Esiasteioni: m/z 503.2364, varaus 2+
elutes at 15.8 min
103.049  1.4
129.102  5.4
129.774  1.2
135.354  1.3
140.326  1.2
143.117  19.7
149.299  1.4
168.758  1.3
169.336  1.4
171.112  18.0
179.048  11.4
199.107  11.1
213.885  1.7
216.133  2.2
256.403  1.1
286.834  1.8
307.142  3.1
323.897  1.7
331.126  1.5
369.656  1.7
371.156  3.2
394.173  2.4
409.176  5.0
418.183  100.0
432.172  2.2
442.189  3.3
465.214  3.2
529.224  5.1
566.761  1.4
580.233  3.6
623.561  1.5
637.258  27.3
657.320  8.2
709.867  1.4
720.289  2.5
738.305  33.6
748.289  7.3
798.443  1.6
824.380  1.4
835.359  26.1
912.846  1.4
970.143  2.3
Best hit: AVPTGDASKC[Carbamidomethyl] (confident)
Calculated monoisotopic mass: 1004.4597 Da
Intensity explained: 85%
Cleavages seen: 8 of 9
Protein: Filamin-A (FLNA, P21333)
Residues: 1636-1645
Taxon: Homo sapiens
Residues the ladder does not order: A1-V2
Peak annotations: a2+ 143.117, b2+ 171.112, y1+ 179.048, PT internal 199.107, SK internal 216.133, y2+ 307.142, y7++ 369.656, PTGD internal 371.156, y3+ 394.173, y8-H2O++ 409.176, y8++ 418.183, PTGDA internal 442.189, y4+ 465.214, PTGDAS internal 529.224, y5+ 580.233, y6+ 637.258, y7-H2O+ 720.289, y7+ 738.305, y8+ 835.359

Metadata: Source organism: Homo sapiens. Note that fragmentation was by HCD.